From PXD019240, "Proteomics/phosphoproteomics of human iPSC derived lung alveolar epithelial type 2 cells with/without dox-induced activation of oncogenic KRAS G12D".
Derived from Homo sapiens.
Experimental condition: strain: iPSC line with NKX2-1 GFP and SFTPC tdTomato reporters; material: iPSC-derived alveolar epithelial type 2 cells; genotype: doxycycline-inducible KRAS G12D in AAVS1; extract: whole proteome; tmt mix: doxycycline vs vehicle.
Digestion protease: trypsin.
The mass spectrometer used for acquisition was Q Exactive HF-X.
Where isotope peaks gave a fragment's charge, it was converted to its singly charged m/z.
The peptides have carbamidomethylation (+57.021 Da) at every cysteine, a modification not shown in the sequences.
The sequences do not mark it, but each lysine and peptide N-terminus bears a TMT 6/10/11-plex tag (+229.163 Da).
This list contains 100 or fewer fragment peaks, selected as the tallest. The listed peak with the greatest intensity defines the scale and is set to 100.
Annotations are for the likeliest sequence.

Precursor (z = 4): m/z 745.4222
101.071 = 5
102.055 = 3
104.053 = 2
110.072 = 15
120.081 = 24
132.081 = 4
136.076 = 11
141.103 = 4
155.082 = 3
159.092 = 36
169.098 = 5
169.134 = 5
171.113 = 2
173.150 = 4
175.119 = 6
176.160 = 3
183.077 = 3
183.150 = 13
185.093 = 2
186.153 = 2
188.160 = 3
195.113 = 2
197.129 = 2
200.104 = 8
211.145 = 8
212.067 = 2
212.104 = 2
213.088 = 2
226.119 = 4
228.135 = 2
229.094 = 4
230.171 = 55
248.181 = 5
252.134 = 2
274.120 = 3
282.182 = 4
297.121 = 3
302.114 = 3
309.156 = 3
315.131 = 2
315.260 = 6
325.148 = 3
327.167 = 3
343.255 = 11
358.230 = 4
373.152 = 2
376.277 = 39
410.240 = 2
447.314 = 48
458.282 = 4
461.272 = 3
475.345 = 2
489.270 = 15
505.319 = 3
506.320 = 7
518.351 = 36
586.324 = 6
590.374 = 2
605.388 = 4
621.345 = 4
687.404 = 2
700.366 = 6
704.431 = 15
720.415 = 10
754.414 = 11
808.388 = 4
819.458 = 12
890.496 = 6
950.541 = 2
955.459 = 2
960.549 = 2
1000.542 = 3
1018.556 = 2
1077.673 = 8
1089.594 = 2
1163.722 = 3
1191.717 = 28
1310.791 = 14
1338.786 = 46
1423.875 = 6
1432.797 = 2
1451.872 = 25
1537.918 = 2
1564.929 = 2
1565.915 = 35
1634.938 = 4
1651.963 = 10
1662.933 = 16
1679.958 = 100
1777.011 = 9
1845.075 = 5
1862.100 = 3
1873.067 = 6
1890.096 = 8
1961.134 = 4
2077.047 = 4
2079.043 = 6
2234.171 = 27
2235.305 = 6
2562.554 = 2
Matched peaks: y1 376.28, y2 447.31, y3 518.35, y4 704.43, y5 819.46, y6 890.50, y7 1018.56, y8 1089.59, b1 343.26, b2 506.32, b3 605.39, b4 720.42, b5 1077.67, b6 1191.72, b7 1338.79, b8 1451.87, b9 1565.92, b10 1679.96, b11 1777.01, b12 1890.10, b13 1961.13, y4-NH3 687.40, y7-H2O 1000.54, b10-NH3 1662.93, b12-NH3 1873.07, a1 315.26, a6 1163.72, a7 1310.79, a8 1423.88, a9 1537.92, a10 1651.96, a12 1862.10, internal PL-CO 183.15, internal AQ 200.10, internal PL 211.15, internal NP 212.10, internal IN 228.14, internal NN 229.09, internal DW-CO 274.12, internal PLA 282.18, internal DW 302.11, internal QAD 315.13, internal ADW 373.15, internal PLAQ 410.24, immonium Q 101.07, immonium F 120.08, immonium Y 136.08, immonium W 159.09, tag ion 230.17
Proposed sequence: LYVDKNFINNPLAQADWAAK
Probability: 99%
Other candidates: none close
Explained intensity: 76%; Bond coverage: 19 of 19; Organism: Homo sapiens; Precursor neutral mass: 2977.660 Da; Residues the ladder does not order: none